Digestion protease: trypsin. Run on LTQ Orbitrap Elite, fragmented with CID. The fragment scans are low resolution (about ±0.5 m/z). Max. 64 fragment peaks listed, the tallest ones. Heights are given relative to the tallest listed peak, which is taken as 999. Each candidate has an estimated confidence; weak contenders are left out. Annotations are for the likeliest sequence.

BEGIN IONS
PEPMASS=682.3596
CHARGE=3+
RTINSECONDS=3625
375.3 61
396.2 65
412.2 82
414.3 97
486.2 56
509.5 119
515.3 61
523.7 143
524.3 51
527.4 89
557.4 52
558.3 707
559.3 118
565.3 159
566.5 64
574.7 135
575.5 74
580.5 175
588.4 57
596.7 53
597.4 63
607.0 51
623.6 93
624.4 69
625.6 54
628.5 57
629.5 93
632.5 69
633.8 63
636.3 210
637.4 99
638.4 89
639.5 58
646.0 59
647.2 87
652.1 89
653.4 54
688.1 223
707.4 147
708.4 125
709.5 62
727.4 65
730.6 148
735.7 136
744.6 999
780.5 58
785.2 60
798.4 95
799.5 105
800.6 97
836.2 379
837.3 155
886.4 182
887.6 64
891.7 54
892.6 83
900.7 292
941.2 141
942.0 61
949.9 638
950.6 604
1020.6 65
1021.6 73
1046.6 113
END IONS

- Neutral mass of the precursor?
  It is 2044.057 Da, since (m/z − 1.00728) × 3 gives that value.

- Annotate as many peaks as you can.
    558.3 y5
  799.5 y7 +QI
  886.4 y8 +S
  836.2 y16 2+
  892.6 y17 2+ +L
  375.3 b3 +NFL
  1046.6 b10
  580.5 b11 2+ +I
  688.1 b13 2+ +SQ
  744.6 b14 2+ +I
  900.7 b17 2+ +PSQ
  949.9 b18 2+ +V
  653.4 y6-H2O
  486.2 b5-NH3
  941.2 b18-H2O 2+
  559.3 y5 13C
  887.6 y8 13C

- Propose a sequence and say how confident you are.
  NFLAGSKDNVISQIPSQVQ (very high)

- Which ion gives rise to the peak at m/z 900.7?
  m/z 900.7 is due to b17 2+, that is, the first 17 residues (NFLAGSKDNVISQIPSQ), charge 2+.

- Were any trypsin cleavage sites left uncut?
  1, located after K7.